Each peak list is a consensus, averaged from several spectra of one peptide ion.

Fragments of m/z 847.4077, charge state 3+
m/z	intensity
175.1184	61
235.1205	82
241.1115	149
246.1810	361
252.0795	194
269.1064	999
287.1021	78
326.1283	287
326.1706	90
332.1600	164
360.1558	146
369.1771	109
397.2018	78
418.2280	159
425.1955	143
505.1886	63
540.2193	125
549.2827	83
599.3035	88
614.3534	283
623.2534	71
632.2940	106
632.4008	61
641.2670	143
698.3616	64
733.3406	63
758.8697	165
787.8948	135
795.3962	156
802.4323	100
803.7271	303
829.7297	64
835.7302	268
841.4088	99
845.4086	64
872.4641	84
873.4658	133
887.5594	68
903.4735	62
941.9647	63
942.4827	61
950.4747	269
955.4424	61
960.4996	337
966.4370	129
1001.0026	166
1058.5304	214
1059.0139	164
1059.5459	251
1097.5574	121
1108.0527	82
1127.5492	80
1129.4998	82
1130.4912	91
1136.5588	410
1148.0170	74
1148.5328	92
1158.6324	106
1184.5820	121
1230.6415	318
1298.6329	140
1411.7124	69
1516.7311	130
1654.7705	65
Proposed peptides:
* MHGVDTPIDYLNSHGTSTPVGDVK, 0.99
Formula: C109H170N30O38S
Backbone bonds with an ion: 18 of 23
Source protein: 3-oxoacyl-[acyl-carrier-protein] synthase 1 (fabB, P0A953)
Protein positions: 285-308
Residues whose order the peaks leave open: P7-I8, S17-T18, P19-V20, G21-D22, V23-K24
Explained peaks: 241.1115 is a2+ | 246.1810 is y2+ | 269.1064 is b2+ | 326.1283 is b3+ | 326.1706 is PID internal | 369.1771 is PVGD internal | 397.2018 is a4+ | 418.2280 is y4+ | 425.1955 is b4+ | 540.2193 is b5+ | 549.2827 is y11++ | 614.3534 is y6+ | 623.2534 is b6-H2O+ | 641.2670 is b6+ | 698.3616 is y7-NH3+ | 787.8948 is y15++ | 802.4323 is y8+ | 803.7271 is y23+++ | 841.4088 is precursor-H2O+++ | 845.4086 is y16++ | 903.4735 is y9+ | 941.9647 is y18-NH3++ | 942.4827 is y10-H2O+ | 950.4747 is y18++ | 960.4996 is y10+ | 966.4370 is b9+ | 1001.0026 is y19++ | 1097.5574 is y11+ | 1108.0527 is y21++ | 1127.5492 is y22-H2O++ | 1129.4998 is b10+ | 1130.4912 is b10+ isotope | 1136.5588 is y22++ | 1148.0170 is b22++ | 1148.5328 is b22++ isotope | 1184.5820 is y12+ | 1298.6329 is y13+ | 1411.7124 is y14+

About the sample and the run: Source species: Escherichia coli. MS/MS fragmentation: HCD.